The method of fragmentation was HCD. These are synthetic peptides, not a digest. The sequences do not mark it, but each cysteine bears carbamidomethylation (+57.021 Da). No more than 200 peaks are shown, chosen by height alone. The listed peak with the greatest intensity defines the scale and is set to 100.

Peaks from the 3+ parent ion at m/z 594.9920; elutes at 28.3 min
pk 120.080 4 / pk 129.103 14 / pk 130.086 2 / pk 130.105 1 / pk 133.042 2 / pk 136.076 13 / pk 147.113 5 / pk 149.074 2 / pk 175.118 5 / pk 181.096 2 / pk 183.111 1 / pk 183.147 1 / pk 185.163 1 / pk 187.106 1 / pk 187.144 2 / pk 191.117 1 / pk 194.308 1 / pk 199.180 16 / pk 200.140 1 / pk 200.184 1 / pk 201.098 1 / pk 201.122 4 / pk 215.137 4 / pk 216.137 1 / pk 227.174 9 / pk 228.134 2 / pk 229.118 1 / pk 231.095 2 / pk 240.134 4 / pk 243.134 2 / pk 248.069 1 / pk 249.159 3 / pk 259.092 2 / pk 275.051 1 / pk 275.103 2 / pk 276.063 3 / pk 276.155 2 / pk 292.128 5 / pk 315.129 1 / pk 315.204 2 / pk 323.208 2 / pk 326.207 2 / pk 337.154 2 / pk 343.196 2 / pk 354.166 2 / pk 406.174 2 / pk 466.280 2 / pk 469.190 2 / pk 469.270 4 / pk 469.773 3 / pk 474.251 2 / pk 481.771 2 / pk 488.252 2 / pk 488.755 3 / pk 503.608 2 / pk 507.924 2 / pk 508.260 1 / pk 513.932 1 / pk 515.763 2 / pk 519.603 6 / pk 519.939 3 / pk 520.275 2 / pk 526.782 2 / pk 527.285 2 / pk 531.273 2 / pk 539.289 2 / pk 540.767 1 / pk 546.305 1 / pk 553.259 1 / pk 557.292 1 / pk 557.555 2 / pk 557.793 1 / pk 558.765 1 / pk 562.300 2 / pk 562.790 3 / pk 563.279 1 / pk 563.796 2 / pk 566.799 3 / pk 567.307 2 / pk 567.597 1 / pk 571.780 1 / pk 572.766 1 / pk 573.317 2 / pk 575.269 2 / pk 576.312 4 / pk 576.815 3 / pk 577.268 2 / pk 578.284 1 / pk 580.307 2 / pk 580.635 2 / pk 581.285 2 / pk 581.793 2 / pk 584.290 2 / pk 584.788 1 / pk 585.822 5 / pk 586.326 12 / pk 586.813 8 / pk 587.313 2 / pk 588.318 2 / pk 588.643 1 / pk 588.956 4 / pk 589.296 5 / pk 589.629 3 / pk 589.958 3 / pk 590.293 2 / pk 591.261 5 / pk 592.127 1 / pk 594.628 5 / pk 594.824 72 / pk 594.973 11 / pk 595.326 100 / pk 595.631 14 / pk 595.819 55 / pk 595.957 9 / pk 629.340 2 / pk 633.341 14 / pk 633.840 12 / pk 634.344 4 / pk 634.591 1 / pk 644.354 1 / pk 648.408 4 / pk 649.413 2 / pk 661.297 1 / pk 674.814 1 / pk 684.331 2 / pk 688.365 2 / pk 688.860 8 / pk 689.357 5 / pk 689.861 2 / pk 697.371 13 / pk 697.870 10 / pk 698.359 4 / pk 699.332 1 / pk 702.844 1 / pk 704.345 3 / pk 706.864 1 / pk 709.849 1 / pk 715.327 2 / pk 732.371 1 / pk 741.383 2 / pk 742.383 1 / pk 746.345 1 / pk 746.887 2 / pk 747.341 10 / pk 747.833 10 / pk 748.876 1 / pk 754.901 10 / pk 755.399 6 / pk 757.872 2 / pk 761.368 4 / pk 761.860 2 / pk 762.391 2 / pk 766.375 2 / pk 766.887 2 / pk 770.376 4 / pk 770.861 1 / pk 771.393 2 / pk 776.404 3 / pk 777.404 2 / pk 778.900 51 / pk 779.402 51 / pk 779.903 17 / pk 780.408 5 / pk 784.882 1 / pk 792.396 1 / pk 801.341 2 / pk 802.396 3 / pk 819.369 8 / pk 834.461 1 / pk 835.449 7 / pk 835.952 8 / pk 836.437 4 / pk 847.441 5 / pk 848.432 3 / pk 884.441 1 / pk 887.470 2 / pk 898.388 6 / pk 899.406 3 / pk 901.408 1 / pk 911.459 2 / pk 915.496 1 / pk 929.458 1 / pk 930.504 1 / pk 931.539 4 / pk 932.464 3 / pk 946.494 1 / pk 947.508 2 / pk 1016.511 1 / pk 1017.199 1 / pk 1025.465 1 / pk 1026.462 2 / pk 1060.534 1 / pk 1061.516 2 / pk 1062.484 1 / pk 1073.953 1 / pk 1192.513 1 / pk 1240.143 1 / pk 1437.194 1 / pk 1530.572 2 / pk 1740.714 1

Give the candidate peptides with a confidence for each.
1. LLYQNVDELHRQVR (0.99)

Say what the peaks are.
175.118 is y1 +R; 469.270 is y7^2+; 526.782 is y8^2+ +D; 576.312 is y9^2+ +V; 633.341 is y10^2+ +N; 697.371 is y11^2+ +Q; 778.900 is y12^2+ +Y; 519.603 is y12^3+; 835.449 is y13^2+ +L; 227.174 is b2 +LL; 688.365 is y11-18^2+; 688.860 is y11-17^2+; 770.376 is y12-17^2+; 746.887 is b12-17^2+; 199.180 is a2; 406.174 is YQN internal; 136.076 is imm Y; 200.184 is a2 isotope; 469.773 is y7^2+ isotope; 519.939 is y12^3+ isotope; 520.275 is y12^3+ 2nd isotope; 527.285 is y8^2+ isotope; 576.815 is y9^2+ isotope; 633.840 is y10^2+ isotope; 634.344 is y10^2+ 2nd isotope; 689.357 is y11-17^2+ isotope; 689.861 is y11-17^2+ 2nd isotope; 697.870 is y11^2+ isotope; 779.402 is y12^2+ isotope; 779.903 is y12^2+ 2nd isotope; 780.408 is y12^2+ 3rd isotope; 835.952 is y13^2+ isotope